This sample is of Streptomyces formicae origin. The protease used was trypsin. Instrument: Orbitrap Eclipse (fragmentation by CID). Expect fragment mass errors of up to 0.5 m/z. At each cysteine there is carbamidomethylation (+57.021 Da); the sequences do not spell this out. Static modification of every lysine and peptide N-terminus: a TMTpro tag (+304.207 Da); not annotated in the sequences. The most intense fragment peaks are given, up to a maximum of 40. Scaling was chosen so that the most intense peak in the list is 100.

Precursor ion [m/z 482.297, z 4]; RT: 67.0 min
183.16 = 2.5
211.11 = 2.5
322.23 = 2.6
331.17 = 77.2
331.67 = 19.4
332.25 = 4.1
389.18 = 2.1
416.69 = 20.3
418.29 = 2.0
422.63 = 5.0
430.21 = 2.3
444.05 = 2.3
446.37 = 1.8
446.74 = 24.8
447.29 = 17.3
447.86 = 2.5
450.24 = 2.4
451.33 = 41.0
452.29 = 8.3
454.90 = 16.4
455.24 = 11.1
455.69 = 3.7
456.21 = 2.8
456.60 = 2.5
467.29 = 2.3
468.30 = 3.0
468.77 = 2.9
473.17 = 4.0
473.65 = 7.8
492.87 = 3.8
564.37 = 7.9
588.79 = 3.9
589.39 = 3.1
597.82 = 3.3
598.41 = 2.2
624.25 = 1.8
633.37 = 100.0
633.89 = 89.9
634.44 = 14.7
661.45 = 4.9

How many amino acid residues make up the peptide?
A total of 11 residues.

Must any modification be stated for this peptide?
No.

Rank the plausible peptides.
1. RLQEIYSAPIK (98%)

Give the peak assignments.
633.37: b8^2, 331.17: y3^2, 451.33: y1, 416.69: b4^2, 452.29: y1 13C, 564.37: y2, 661.45: y3, 597.82: b7^2